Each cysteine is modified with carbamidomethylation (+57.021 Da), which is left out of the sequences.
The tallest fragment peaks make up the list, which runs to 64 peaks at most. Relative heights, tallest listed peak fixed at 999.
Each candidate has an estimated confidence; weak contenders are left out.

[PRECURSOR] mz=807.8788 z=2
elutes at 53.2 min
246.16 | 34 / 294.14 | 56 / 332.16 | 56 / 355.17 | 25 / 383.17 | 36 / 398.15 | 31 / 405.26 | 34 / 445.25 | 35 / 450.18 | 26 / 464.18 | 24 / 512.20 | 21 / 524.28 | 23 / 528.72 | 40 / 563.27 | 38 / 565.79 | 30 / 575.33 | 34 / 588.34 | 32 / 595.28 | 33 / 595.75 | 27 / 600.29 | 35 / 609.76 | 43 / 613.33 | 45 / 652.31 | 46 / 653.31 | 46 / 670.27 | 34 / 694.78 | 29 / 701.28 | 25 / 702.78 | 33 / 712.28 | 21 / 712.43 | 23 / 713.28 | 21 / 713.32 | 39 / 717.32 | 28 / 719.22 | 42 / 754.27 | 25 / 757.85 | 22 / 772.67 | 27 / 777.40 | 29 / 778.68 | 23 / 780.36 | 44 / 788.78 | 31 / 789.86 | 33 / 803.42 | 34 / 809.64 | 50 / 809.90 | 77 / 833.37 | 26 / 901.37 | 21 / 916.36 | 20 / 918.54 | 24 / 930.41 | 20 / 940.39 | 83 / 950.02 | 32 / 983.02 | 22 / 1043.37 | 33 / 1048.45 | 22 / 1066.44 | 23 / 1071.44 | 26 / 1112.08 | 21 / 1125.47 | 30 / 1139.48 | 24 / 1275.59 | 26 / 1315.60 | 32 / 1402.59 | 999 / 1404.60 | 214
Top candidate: VIPSFMCQGGDFTR
Reliability: almost certain, 99%
Not ruled out: none
Modified residues: only the fixed ones; Error: +6.2 ppm; Intensity explained: 42%; Backbone bonds with an ion: 7 of 13; Protein match: Peptidyl-prolyl cis-trans isomerase (CHLRE_13g588100v5, A8HUU9); Residues: 90-103; Order not shown by the fragments: V1-I2, P3-S4, G10-R14
Fragment assignments:
595.28  y5
652.31  y6
780.36  y7
940.39  y8
1071.44  y9
609.76  y10^2
1402.59  y12
332.16  int(PSF)
445.25  int(IPSF)

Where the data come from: The material is from Chlamydomonas reinhardtii. Purified mitochondria lysed in DDM/Triton buffer; FLAG or Protein G (anti-TYKY) immunoprecipitation; eluates reduced, alkylated, trypsin digested; nanoElute 2 on Aurora C18 column, 70 min gradient, TIMS-TOF Pro 2, DDA. Conditions of this sample: material: purified mitochondria; extract: immunoprecipitation eluate. The digest was prepared with trypsin. Mass spectrometer used: Q Exactive.